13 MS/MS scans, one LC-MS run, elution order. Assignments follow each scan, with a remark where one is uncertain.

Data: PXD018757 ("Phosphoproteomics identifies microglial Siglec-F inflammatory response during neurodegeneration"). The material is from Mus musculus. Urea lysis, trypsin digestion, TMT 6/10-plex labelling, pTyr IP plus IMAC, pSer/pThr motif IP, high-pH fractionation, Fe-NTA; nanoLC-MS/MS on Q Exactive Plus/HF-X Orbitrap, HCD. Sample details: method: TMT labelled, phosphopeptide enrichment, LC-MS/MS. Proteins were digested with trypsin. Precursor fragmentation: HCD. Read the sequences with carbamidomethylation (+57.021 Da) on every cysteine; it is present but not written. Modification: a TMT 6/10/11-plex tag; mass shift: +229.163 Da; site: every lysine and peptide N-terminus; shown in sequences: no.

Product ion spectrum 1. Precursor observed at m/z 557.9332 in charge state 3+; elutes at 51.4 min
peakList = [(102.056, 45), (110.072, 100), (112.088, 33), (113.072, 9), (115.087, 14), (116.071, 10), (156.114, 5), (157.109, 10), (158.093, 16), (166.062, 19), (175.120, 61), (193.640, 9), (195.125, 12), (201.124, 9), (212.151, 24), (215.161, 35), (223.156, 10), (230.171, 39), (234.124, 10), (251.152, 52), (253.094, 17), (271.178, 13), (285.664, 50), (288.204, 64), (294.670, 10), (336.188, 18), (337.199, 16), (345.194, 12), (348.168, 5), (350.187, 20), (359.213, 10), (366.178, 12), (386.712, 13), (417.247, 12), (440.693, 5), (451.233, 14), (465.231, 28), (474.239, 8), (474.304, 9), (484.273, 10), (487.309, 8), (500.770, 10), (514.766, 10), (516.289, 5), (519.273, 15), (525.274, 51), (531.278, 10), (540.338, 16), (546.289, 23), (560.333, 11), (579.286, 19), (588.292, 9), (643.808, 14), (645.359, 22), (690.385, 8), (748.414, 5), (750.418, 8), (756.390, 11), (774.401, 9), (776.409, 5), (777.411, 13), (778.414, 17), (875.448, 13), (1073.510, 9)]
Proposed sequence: RDS(+79.97)ETEVEELR, 99%
PTMs: phosphorylation on S3
Matched intensity: 54%
Cleavages seen: 9 of 10
Peak assignments:
- 288.204: y2
- 175.120: y1
- 251.152: b2++
- 525.274: p-H3PO4+++
- 285.664: b3-H3PO4++
- 102.056: Imm-E
- 230.171: cleaved tag
- 112.088: Imm-R-NH3
- 465.231: b6-H3PO4++
- 546.289: y4
- 645.359: y5
- 350.187: b4-H3PO4++
- 579.286: b8-H3PO4++
- 158.093: y1-NH3
- 643.808: b9-H3PO4++
- 875.448: y7
- 271.178: y2-NH3
- 417.247: y3
- 756.390: y6-H2O
- 484.273: b2-NH3
- 514.766: b7-H3PO4++
- 157.109: y1-H2O
- 774.401: y6
- 1073.510: y9-H3PO4
- 193.640: b1++
- 440.693: b5-H2O++

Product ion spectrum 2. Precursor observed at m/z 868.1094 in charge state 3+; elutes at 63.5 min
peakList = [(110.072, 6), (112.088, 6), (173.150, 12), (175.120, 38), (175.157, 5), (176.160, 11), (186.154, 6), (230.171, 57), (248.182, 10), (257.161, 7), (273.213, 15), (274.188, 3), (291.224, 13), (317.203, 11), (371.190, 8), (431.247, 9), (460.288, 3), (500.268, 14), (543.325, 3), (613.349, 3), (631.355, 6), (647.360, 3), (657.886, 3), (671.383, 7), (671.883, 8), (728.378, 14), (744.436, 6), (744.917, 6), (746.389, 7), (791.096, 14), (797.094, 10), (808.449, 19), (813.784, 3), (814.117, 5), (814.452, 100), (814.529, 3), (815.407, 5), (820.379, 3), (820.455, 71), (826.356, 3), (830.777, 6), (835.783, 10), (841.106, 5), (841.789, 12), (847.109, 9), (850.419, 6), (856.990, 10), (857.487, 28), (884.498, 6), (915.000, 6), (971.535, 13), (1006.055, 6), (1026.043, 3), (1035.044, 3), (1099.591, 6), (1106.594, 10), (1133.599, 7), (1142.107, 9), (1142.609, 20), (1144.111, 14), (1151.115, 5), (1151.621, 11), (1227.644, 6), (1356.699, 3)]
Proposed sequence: SNS(+79.97)LDKQQQSGM(+15.99)LGNSVVR, 99%
PTMs: phosphorylation on S3 and oxidation on M12
Matched intensity: 30%
Cleavages seen: 8 of 18
Peak assignments:
- 230.171: cleaved tag
- 175.120: y1
- 728.378: b5-H3PO4
- 500.268: b3-H3PO4
- 971.535: y10-CH4SO
- 317.203: b1
- 431.247: b2
- 671.883: b8-H3PO4++ isotope
- 257.161: y2-NH3
- 671.383: b8-H3PO4++
- 884.498: y9-CH4SO
- 744.436: y7
- 112.088: Imm-R-NH3
- 631.355: y6
- 1227.644: y12-CH4SO
- 1099.591: y11-CH4SO
- 460.288: y4
- 826.356: b5
- 613.349: b4-H3PO4
- 543.325: b6-H3PO4++
- 274.188: y2

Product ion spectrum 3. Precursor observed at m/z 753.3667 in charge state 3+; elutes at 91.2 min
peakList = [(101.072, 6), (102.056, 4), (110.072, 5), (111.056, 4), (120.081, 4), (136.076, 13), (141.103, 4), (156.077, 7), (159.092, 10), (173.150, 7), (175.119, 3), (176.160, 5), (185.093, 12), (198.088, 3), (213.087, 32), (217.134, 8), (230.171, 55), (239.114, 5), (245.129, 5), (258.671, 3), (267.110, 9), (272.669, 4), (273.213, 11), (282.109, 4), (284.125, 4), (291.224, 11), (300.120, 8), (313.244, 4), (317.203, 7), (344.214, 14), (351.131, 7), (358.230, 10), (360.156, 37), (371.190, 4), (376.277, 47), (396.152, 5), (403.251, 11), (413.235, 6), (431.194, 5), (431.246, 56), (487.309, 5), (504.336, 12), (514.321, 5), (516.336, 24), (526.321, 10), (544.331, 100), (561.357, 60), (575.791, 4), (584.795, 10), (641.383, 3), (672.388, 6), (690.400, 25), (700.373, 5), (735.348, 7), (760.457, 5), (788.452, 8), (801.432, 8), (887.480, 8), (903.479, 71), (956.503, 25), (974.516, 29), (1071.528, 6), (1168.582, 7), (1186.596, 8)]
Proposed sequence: NSLPFDAPDSS(+79.97)QEGQK, 75%; or NSLPFDAPDS(+79.97)SQEGQK, 25%
The peaks do not settle the modification site.
Peak assignments (top candidate):
- 544.331: b3
- 903.479: b6
- 561.357: y3
- 431.246: b2
- 230.171: cleaved tag
- 376.277: y1
- 360.156: PFD internal
- 213.087: PD internal
- 974.516: b7
- 956.503: b7-H2O
- 690.400: y4
- 516.336: a3
- 344.214: b1
- 185.093: PD-CO internal
- 504.336: y2
- 403.251: a2
- 526.321: b3-H2O
- 801.432: y5-NH3
- 1186.596: b9
- 887.480: y6-H3PO4
- 300.120: PDS internal
- 788.452: b5
- 217.134: PF-CO internal
- 1168.582: b9-H2O
- 413.235: b2-H2O
- 672.388: y4-H2O
- 101.072: Imm-Q
- 487.309: y2-NH3
- 431.194: PFDA internal
- 760.457: a5
- 245.129: PF internal
- 102.056: Imm-E
- 120.081: Imm-F
- 272.669: y3-NH3++
- 284.125: DAP internal
- 282.109: PDS-H2O internal
- 641.383: b4

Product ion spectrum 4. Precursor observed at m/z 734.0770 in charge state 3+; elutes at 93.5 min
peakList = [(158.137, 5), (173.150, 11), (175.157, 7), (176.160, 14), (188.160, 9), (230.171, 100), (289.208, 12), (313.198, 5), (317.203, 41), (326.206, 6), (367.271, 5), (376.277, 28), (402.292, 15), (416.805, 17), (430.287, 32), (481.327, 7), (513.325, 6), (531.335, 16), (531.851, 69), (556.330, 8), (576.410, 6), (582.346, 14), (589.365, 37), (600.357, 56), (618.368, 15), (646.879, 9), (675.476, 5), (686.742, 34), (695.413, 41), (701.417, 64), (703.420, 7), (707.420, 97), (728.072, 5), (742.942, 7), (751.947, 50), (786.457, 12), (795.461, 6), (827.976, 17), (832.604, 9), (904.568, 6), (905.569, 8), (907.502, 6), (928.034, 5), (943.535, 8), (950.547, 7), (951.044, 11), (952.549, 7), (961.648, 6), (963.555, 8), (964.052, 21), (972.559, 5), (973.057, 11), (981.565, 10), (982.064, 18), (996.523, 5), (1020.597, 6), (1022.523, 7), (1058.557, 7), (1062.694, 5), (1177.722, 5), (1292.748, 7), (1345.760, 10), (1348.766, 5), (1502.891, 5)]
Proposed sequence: SLTS(+79.97)PLDDTEVKK, 99%
PTMs: phosphorylation on S4
Matched intensity: 57%
Cleavages seen: 12 of 12
Peak assignments:
- 230.171: cleaved tag
- 531.851: y5++
- 701.417: p-H3PO4+++
- 600.357: b4-H3PO4
- 751.947: y9++
- 317.203: b1
- 589.365: y6++
- 430.287: b2
- 376.277: y1
- 416.805: y3++
- 531.335: b3
- 402.292: a2
- 786.457: y10-H3PO4++
- 289.208: a1
- 832.604: y3
- 646.879: y7++
- 742.942: y9-H2O++
- 1292.748: y7
- 481.327: y4++
- 703.420: y8++
- 513.325: b3-H2O
- 961.648: y4
- 367.271: y2++
- 1062.694: y5
- 1177.722: y6
- 728.072: p-H2O+++
- 1502.891: y9

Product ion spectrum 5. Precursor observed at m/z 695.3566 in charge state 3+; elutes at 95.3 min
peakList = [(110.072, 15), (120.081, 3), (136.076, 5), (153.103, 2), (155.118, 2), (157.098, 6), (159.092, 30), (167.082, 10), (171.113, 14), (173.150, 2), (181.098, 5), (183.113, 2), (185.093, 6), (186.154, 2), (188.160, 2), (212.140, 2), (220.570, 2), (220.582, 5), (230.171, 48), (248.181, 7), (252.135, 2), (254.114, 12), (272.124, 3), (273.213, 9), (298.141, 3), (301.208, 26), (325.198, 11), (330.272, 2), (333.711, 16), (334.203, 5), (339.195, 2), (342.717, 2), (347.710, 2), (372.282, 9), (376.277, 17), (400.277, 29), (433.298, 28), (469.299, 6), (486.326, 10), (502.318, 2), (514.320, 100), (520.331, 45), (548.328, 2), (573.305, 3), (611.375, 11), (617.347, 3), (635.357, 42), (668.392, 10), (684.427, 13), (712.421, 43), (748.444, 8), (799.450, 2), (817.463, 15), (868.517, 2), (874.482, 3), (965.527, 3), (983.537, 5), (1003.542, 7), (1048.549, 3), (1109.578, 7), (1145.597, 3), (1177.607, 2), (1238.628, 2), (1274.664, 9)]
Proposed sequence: AVNPTPSSWS(+79.97)LDSGK, 99%
PTMs: phosphorylation on S10
Matched intensity: 78%
Cleavages seen: 11 of 14
Peak assignments:
- 514.320: b3
- 230.171: cleaved tag
- 520.331: y3
- 712.421: b5
- 635.357: y4
- 159.092: Imm-W
- 400.277: b2
- 433.298: y2
- 301.208: b1
- 376.277: y1
- 817.463: y6-H3PO4
- 684.427: a5
- 254.114: PSS-H2O internal
- 611.375: b4
- 486.326: a3
- 167.082: PS-H2O internal
- 1274.664: y10-H3PO4
- 273.213: a1
- 372.282: a2
- 748.444: y5
- 1003.542: y7-H3PO4
- 157.098: PS-CO internal
- 185.093: PS internal
- 983.537: b8
- 617.347: y4-H2O
- 965.527: b8-H2O
- 272.124: PSS internal
- 502.318: y3-H2O
- 1177.607: y9-H3PO4

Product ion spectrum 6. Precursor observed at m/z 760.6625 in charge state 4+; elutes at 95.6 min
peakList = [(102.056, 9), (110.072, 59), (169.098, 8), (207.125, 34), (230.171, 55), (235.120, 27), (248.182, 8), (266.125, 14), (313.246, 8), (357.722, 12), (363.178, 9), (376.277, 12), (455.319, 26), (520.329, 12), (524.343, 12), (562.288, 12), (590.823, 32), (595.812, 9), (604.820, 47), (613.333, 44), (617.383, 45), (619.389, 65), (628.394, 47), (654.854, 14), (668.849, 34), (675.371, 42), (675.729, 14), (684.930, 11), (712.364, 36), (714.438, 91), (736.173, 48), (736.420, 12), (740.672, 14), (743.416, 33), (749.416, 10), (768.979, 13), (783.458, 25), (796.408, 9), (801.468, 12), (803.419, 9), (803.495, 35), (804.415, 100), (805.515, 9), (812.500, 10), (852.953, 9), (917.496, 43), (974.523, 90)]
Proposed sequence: ACTLELGPHQSPALPKS(+79.97)PPGSK, 85%; or ACTLELGPHQS(+79.97)PALPKSPPGSK, 10%
The peaks do not settle the modification site.
PTMs: phosphorylation on S17
Matched intensity: 77%
Cleavages seen: 14 of 21
Peak assignments (top candidate):
- 804.415: b5
- 714.438: y5
- 974.523: b7
- 619.389: y8-H3PO4++
- 110.072: Imm-H
- 230.171: cleaved tag
- 736.173: p-H3PO4++++
- 604.820: b9++
- 617.383: y4
- 917.496: b6
- 675.371: b4
- 712.364: b11++
- 803.495: y12-H3PO4++
- 207.125: PH-CO internal
- 668.849: b10++
- 235.120: PH internal
- 455.319: PK internal
- 783.458: y6-H3PO4
- 266.125: HQ internal
- 376.277: y1
- 562.288: b3
- 520.329: y3
- 736.420: p-H3PO4++++ isotope
- 357.722: y5++
- 595.812: b9-H2O++
- 852.953: b14++
- 363.178: PHQ internal
- 796.408: b13++
- 102.056: Imm-E
- 169.098: PA internal

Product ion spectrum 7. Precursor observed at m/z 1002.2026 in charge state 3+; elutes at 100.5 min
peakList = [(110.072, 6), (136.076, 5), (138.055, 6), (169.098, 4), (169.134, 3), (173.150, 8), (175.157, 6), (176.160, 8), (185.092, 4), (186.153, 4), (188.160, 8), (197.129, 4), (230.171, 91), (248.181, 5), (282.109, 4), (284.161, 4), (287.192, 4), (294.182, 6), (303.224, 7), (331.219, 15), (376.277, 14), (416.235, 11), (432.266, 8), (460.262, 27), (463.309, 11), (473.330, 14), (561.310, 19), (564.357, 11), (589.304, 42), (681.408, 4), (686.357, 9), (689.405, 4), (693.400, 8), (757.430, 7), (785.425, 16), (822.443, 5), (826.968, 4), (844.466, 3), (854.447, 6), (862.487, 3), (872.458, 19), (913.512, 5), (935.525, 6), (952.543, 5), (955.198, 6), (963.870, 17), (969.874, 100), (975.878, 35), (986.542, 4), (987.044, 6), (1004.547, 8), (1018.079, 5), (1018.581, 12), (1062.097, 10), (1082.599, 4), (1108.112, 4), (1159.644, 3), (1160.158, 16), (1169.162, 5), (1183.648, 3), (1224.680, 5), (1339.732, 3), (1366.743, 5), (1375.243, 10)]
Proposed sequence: TEEPVSPLTAYQKS(+79.97)LEETSK, 99%
PTMs: phosphorylation on S14
Matched intensity: 53%
Cleavages seen: 14 of 19
Peak assignments:
- 230.171: cleaved tag
- 589.304: b3
- 460.262: b2
- 561.310: a3
- 872.458: b6
- 785.425: b5
- 331.219: b1
- 376.277: y1
- 1018.581: y14-H3PO4++ isotope
- 564.357: y3
- 463.309: y2
- 686.357: b4
- 432.266: a2
- 693.400: y4
- 1004.547: y7-H3PO4
- 757.430: a5
- 303.224: a1
- 935.525: y6
- 854.447: b6-H2O
- 987.044: b14-H3PO4++ isotope
- 822.443: y5
- 1018.079: y14-H3PO4++
- 136.076: Imm-Y
- 681.408: y8-H3PO4++
- 826.968: y10-H3PO4++
- 1082.599: b8
- 986.542: b14-H3PO4++
- 284.161: PVS internal
- 862.487: y11-H3PO4++
- 844.466: a6
- 1183.648: b9

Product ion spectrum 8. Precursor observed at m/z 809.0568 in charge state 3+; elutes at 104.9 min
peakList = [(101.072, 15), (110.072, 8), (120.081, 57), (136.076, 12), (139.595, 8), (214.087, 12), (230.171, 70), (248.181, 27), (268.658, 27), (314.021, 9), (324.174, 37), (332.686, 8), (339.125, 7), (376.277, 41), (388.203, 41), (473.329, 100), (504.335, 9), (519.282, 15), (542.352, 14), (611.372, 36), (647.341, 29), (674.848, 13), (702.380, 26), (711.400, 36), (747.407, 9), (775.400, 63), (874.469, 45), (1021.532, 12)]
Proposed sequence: AM(+15.99)AQQVFM(+15.99)LDTQCS(+79.97)PK, 99%
PTMs: oxidation on M2, oxidation on M8 and phosphorylation on S14
Matched intensity: 68%
Cleavages seen: 7 of 15
Peak assignments:
- 473.329: y2
- 230.171: cleaved tag
- 775.400: b5
- 120.081: Imm-F
- 874.469: b6
- 376.277: y1
- 711.400: b5-CH4SO
- 647.341: b4
- 702.380: y4-H3PO4
- 519.282: b3
- 101.072: Imm-Q
- 542.352: y3-H3PO4
- 1021.532: b7
- 747.407: a5

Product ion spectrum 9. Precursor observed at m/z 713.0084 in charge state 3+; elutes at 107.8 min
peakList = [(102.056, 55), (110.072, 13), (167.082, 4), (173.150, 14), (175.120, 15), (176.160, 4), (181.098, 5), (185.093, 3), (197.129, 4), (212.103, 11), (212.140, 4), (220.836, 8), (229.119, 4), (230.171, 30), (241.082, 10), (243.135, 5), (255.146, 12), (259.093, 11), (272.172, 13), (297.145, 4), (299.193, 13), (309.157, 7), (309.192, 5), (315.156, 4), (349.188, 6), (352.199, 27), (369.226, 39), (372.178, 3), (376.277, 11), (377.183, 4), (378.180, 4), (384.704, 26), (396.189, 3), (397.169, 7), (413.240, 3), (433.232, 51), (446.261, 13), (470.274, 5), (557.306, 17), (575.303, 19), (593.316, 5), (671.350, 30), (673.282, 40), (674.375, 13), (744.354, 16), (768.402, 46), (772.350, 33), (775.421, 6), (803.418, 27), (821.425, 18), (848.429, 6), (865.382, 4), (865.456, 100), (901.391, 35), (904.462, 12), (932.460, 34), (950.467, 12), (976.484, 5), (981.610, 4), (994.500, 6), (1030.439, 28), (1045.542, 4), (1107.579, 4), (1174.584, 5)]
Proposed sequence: S(+79.97)FEVEEIEPPNSTPPR, 99%
PTMs: phosphorylation on S1
Matched intensity: 82%
Cleavages seen: 14 of 15
Peak assignments:
- 865.456: y8
- 102.056: Imm-E
- 433.232: y8++
- 768.402: y7
- 673.282: b3
- 369.226: y3
- 901.391: b5
- 932.460: b6-H3PO4
- 772.350: b4
- 671.350: y6
- 230.171: cleaved tag
- 1030.439: b6
- 352.199: y3-NH3
- 803.418: b5-H3PO4
- 384.704: y7++
- 575.303: b3-H3PO4
- 557.306: y5
- 744.354: a4
- 175.120: y1
- 272.172: y2
- 446.261: b2-H3PO4
- 674.375: b4-H3PO4
- 255.146: y2-NH3
- 212.103: PN internal
- 259.093: EE internal
- 241.082: EE-H2O internal
- 397.169: b1
- 309.157: PPN internal
- 994.500: y9
- 848.429: y8-NH3
- 470.274: y4
- 243.135: EI internal
- 976.484: y9-H2O
- 1174.584: b8-H3PO4
- 1045.542: b7-H3PO4
- 229.119: EV internal
- 1107.579: y10
- 372.178: EEI internal
- 396.189: PPNS internal

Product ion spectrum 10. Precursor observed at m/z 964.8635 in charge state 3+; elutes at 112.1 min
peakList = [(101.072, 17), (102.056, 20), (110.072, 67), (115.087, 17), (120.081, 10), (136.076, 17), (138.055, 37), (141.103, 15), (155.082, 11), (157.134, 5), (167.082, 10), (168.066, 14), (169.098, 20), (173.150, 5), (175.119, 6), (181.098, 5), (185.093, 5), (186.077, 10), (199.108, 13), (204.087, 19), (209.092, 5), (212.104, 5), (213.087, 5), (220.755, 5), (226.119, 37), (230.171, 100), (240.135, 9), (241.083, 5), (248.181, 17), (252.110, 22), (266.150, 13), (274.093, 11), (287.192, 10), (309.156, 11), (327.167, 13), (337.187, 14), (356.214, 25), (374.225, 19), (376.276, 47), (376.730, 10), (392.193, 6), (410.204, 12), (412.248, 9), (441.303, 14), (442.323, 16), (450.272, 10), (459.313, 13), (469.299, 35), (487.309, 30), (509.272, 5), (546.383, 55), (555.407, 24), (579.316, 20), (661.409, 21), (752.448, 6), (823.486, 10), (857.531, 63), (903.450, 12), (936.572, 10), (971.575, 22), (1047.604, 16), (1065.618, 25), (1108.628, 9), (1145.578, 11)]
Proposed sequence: GSLPPAALEPQTT(+79.97)VIHNPVDGIK, 50%; or GSLPPAALEPQT(+79.97)TVIHNPVDGIK, 45%
The peaks do not settle the modification site.
Peak assignments (top candidate):
- 230.171: cleaved tag
- 110.072: Imm-H
- 857.531: y6
- 546.383: y3
- 376.276: y1
- 226.119: PQ internal
- 469.299: b3-H2O
- 487.309: b3
- 1065.618: b9
- 356.214: b2-H2O
- 971.575: y7
- 252.110: HN internal
- 661.409: y4
- 169.098: PA internal
- 102.056: Imm-E
- 579.316: PPAALE internal
- 374.225: b2
- 101.072: Imm-Q
- 1047.604: b9-H2O
- 141.103: PA-CO internal
- 337.187: PPAA internal
- 459.313: a3
- 266.150: PPA internal
- 327.167: PQT internal
- 309.156: PQT-H2O internal
- 287.192: b1
- 936.572: b8
- 823.486: b7
- 450.272: PPAAL internal
- 240.135: PAA internal
- 1108.628: y8
- 752.448: b6
- 212.104: NP internal

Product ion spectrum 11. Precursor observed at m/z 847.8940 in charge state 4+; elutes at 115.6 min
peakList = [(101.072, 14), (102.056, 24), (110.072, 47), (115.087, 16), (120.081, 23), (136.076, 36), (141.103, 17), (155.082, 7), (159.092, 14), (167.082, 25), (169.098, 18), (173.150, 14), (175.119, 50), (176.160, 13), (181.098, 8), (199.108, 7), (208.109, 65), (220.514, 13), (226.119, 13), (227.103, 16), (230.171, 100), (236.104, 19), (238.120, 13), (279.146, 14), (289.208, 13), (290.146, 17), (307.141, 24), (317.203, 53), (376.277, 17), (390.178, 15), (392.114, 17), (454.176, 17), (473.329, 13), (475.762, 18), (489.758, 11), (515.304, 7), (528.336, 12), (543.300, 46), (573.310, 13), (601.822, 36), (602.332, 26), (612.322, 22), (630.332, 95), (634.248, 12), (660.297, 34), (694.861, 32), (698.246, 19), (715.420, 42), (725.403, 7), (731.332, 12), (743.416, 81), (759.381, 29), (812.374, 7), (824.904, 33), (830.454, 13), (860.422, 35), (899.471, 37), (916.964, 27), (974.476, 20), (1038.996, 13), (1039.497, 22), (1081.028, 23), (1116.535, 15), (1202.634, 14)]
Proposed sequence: SPESLSS(+79.97)PAM(+15.99)EDLAMEWGGKAPGSEDR, 95%
PTMs: phosphorylation on S7 and oxidation on M10
Matched intensity: 67%
Cleavages seen: 18 of 26
Peak assignments:
- 230.171: cleaved tag
- 630.332: b4
- 743.416: b5
- 317.203: b1
- 175.119: y1
- 543.300: b3
- 715.420: a5
- 899.471: b7-H3PO4
- 601.822: y10++
- 860.422: y14++
- 660.297: y6
- 824.904: y13++
- 694.861: y11++
- 759.381: y12++
- 916.964: y15++
- 602.332: a4
- 102.056: Imm-E
- 1039.497: y17++ isotope
- 612.322: b4-H2O
- 974.476: y16++
- 169.098: PA internal
- 290.146: y2
- 141.103: PA-CO internal
- 392.114: M(+15.99)ED internal
- 227.103: PE internal
- 159.092: Imm-W
- 1202.634: y10
- 573.310: y9++
- 289.208: a1
- 1038.996: y17++
- 226.119: APG internal
- 830.454: b6
- 731.332: y7
- 725.403: b5-H2O
- 199.108: PE-CO internal
- 515.304: a3
- 155.082: PG internal

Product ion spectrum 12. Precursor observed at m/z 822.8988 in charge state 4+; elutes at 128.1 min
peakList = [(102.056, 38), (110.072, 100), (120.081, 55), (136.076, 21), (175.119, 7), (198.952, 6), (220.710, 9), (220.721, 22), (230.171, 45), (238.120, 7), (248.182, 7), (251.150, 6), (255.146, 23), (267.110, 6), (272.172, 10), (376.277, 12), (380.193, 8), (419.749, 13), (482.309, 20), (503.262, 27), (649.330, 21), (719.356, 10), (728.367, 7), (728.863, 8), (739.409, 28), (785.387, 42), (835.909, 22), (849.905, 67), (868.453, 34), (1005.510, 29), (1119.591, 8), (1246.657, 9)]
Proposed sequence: VRHFS(+79.97)QSEDTGNEVFGALHEEQPLPR, 85%
PTMs: phosphorylation on S5
Matched intensity: 83%
Cleavages seen: 7 of 25
Peak assignments:
- 110.072: Imm-H
- 849.905: b13-H3PO4++
- 120.081: Imm-F
- 230.171: cleaved tag
- 785.387: b12-H3PO4++
- 102.056: Imm-E
- 868.453: y7
- 1005.510: y8
- 739.409: y6
- 503.262: y8++
- 255.146: y2-NH3
- 649.330: b9-H3PO4++
- 482.309: y4
- 419.749: b5-H3PO4++
- 272.172: y2
- 1246.657: y11
- 728.863: b11-H3PO4++ isotope
- 380.193: LHE internal
- 728.367: b11-H3PO4++
- 175.119: y1
- 267.110: HE internal
- 251.150: LH internal

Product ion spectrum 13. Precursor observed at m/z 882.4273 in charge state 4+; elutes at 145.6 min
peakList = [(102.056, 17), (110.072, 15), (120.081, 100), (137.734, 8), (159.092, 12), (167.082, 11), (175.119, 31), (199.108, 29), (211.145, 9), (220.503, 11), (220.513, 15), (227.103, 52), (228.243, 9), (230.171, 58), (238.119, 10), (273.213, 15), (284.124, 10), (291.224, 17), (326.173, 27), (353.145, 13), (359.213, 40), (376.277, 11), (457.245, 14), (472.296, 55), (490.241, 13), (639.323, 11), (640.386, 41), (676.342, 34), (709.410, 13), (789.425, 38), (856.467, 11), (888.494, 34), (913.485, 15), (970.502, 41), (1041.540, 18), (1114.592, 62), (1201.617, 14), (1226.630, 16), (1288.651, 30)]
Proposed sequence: ELPASEGGAGQS(+79.97)PADSGASLFSSPEVLSVWER, 60%; or ELPASEGGAGQSPADSGAS(+79.97)LFSSPEVLSVWER, 20%; or ELPASEGGAGQSPADS(+79.97)GASLFSSPEVLSVWER, 20%
The peaks do not settle the modification site.
Peak assignments (top candidate):
- 120.081: Imm-F
- 1114.592: y9
- 230.171: cleaved tag
- 472.296: b2
- 227.103: PE internal
- 970.502: b8
- 640.386: b4
- 359.213: b1
- 789.425: y6
- 888.494: y7
- 676.342: y5
- 175.119: y1
- 1288.651: y11
- 199.108: PE-CO internal
- 326.173: PEV internal
- 1041.540: b9
- 102.056: Imm-E
- 1226.630: b11
- 913.485: b7
- 1201.617: y10
- 709.410: b5-H2O
- 490.241: y3
- 159.092: Imm-W
- 856.467: b6
- 284.124: PAD internal
- 211.145: LP internal